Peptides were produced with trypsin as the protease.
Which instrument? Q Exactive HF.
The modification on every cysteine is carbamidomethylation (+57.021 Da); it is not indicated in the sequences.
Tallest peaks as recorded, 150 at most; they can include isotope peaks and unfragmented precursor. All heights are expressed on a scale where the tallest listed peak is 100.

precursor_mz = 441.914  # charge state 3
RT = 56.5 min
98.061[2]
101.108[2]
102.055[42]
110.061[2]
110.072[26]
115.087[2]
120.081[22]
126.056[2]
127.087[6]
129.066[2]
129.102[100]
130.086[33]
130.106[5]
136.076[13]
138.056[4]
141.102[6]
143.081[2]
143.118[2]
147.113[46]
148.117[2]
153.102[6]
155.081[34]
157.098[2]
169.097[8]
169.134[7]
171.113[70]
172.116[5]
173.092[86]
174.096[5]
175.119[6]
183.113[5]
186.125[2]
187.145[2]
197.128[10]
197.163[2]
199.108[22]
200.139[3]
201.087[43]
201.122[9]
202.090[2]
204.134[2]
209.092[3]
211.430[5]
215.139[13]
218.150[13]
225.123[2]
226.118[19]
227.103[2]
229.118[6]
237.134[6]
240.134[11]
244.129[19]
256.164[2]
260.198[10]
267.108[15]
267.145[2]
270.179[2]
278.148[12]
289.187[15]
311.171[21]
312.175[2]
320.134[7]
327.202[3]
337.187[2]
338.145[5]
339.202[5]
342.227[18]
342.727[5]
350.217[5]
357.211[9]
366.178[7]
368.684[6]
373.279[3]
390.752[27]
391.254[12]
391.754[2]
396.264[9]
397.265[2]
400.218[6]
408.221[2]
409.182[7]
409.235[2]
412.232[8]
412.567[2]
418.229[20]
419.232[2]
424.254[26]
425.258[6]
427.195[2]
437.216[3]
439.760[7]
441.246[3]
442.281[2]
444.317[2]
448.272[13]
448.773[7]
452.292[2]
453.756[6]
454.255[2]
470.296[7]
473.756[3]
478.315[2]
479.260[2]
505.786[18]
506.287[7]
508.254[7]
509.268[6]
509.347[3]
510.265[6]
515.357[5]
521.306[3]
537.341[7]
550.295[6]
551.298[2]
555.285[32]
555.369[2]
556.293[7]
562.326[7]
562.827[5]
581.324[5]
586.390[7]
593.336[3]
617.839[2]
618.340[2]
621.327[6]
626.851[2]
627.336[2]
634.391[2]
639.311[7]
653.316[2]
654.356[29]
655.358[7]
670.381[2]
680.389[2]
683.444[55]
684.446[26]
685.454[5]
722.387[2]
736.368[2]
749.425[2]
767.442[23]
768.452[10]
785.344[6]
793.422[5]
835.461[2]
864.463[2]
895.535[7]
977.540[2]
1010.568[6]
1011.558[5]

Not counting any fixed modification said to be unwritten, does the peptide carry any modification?
No, none to report.

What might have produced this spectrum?
AEIDKLVHEAAK
P(correct): 99%

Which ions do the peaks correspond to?
101.108 Imm-K; 102.055 Imm-E; 110.072 Imm-H; 129.102 y1-H2O; 130.086 y1-NH3; 130.106 y1-H2O iso1; 147.113 y1; 148.117 y1 iso1; 173.092 a2; 174.096 a2 iso1; 200.139 y2-H2O; 201.087 b2; 201.122 y2-NH3; 202.090 b2 iso1; 218.150 y2; 278.148 y5^2; 289.187 y3; 320.134 internal HEA-H2O; 338.145 internal HEA; 350.217 internal LVH; 357.211 internal IDK; 366.178 internal VHE; 400.218 y4-H2O; 409.182 internal HEAA; 418.229 y4; 419.232 y4 iso1; 437.216 internal VHEA; 439.760 y8-NH3^2; 448.272 y8^2; 448.773 y8^2 iso1; 453.756 b8^2; 454.255 b8^2 iso1; 470.296 internal IDKL; 478.315 internal KLVH; 479.260 internal LVHE; 505.786 y9^2; 506.287 y9^2 iso1; 509.268 b9-H2O^2; 555.285 y5; 556.293 y5 iso1; 562.326 y10^2; 562.827 y10^2 iso1; 617.839 y11-H2O^2; 618.340 y11-H2O^2 iso1; 626.851 y11^2; 654.356 y6; 655.358 y6 iso1; 670.381 b6; 749.425 y7-H2O; 767.442 y7; 895.535 y8; 1010.568 y9

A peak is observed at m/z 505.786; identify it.
The peak at m/z 505.786 belongs to y9^2, i.e. the last 9 residues (DKLVHEAAK), charge 2+.

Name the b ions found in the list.
b2, b6 and b8.

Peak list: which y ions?
y1, y2, y3, y4, y5, y6, y7, y8, y9, y10 and y11.

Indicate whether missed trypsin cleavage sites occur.
1 altogether: after K5.